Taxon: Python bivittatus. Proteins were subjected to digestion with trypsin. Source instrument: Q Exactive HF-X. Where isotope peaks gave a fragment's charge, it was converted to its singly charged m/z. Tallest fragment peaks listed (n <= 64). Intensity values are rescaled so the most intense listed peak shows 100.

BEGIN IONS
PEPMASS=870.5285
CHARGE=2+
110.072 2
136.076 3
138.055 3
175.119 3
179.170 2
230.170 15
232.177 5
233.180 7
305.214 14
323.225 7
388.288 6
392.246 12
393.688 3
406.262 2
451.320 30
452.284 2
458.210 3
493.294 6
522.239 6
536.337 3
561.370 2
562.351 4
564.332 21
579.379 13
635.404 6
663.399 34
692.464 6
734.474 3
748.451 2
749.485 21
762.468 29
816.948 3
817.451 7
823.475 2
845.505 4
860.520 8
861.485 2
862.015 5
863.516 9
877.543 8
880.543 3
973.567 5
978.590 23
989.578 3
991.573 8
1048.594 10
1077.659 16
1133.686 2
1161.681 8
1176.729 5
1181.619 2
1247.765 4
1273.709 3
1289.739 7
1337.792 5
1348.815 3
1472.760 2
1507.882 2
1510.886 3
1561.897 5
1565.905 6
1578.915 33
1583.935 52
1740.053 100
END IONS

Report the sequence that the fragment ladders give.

For precursor m/z 870.5285 and charge 2+: neutral mass 1739.042 Da.

y-ion series, C-terminus onward, starting at 19.018 (water plus a proton):
y1 451.320: +432.302 = K(+304.21)
y2 579.379: +128.059 = Q
y3 692.464: +113.085 = L/I
y4 749.485: +57.021 = G
y5 877.543: +128.058 = Q
y6 978.590: +101.047 = T
y7 1077.659: +99.069 = V
y8 1176.729: +99.070 = V
y9 1247.765: +71.036 = A
y10 1348.815: +101.050 = T
Step from the final y ion to the whole peptide (MH+): 391.23 = S with the terminal +304.21

b series read N-terminus first; origin at a proton (1.007):
b1 392.246: +391.239 = S with the terminal +304.21
b2 493.294: +101.048 = T
b3 564.332: +71.038 = A
b4 663.399: +99.067 = V
b5 762.468: +99.069 = V
b6 863.516: +101.048 = T
b7 991.573: +128.057 = Q
b8 1048.594: +57.021 = G
b9 1161.681: +113.087 = L/I
b10 1289.739: +128.058 = Q
Last b -> MH+ - H2O (whole peptide): 432.30 = K(+304.21)

For the matched peptide, [TMTpro]-STAVVTQGLQK[TMTpro], the calculated mass is 1739.044 Da. Telling L from I takes more than these masses.

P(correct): 0.99
Ion assignments:
whole tag	305.214
b1	392.246
y1	451.320
b2	493.294
a3	536.337
y2-H2O	561.370
y2-NH3	562.351
b3	564.332
y2	579.379
a4	635.404
b4	663.399
y3	692.464
a5	734.474
y4	749.485
b5	762.468
b6-H2O	845.505
y5-NH3	860.520
p-NH3(2+)	862.015
b6	863.516
y5	877.543
b7-H2O	973.567
y6	978.590
b7	991.573
b8	1048.594
y7	1077.659
a9	1133.686
b9	1161.681
y8	1176.729
y9	1247.765
b10	1289.739
y10	1348.815
p	1740.053